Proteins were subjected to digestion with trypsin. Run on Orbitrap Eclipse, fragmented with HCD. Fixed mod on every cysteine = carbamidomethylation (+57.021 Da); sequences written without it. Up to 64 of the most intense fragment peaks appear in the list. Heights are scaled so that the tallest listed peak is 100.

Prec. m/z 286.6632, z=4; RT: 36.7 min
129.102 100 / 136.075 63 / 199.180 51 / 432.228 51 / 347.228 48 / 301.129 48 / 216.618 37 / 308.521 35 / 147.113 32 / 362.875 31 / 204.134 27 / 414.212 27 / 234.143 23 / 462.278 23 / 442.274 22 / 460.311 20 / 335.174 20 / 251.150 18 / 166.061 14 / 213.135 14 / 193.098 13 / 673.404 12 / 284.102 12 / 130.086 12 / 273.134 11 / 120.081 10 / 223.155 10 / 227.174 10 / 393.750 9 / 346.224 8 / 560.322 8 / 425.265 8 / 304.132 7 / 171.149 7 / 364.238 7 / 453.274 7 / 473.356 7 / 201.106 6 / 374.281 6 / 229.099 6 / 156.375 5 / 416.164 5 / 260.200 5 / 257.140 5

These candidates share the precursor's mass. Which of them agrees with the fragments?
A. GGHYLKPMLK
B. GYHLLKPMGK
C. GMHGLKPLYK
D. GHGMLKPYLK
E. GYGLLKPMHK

Which one? B, GYHLLKPMGK.

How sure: 99%
Assignments: y1-H2O 129.102, immonium Y 136.075, int. LL-CO 199.180, y4 432.228, int. YH 301.129, y4 2+ 216.618, y8 3+ 308.521, y1 147.113, y9 3+ 362.875, y2 204.134, int. YHL 414.212, y8 2+ 462.278, y3 335.174, int. HL 251.150, a2 193.098, y6 673.404, y1-NH3 130.086, int. YH-CO 273.134, int. HL-CO 223.155, int. LL 227.174, y7 2+ 393.750, y5 560.322, int. PM-CO 201.106, int. PM 229.099